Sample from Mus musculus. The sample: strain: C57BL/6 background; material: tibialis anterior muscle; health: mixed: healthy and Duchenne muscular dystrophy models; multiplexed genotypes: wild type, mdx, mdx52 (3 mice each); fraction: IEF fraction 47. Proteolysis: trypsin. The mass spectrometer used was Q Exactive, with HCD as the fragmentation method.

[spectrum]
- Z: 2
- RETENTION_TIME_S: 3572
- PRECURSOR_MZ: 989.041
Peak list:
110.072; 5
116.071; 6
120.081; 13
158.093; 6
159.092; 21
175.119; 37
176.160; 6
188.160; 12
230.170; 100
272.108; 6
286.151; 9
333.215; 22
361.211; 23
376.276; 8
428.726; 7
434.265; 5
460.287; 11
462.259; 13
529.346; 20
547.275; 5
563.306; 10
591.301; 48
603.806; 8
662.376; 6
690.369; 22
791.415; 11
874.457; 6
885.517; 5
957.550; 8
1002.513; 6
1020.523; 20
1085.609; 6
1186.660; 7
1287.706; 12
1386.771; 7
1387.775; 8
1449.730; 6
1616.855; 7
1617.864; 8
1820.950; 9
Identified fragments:
y1	175.119
y4	529.346
y7	957.550
y8	1085.609
y9	1186.660
y10	1287.706
y11	1386.771
y13	1616.855
b1	361.211
b2	462.259
b3	591.301
b4	690.369
b5	791.415
b7	1020.523
y1-NH3	158.093
y2-NH3	286.151
b6-H2O	874.457
b7-H2O	1002.513
a1	333.215
a2	434.265
a3	563.306
a4	662.376
Imm-W	159.092
tag ion	230.170
y11 13C	1387.775
y13 13C	1617.864
Likeliest peptide: [TMT6plex]-MTEVTTQWLEILQR
Assignment confidence: confident, 99%
Modified residues: a TMT 6/10/11-plex tag on the N-terminus | Monoisotopic mass: 1976.0604 Da | Intensity explained: 80% | Cleavages seen: 9 of 13 | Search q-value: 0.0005 | Species: Mus musculus | Observed mass: 1976.067 Da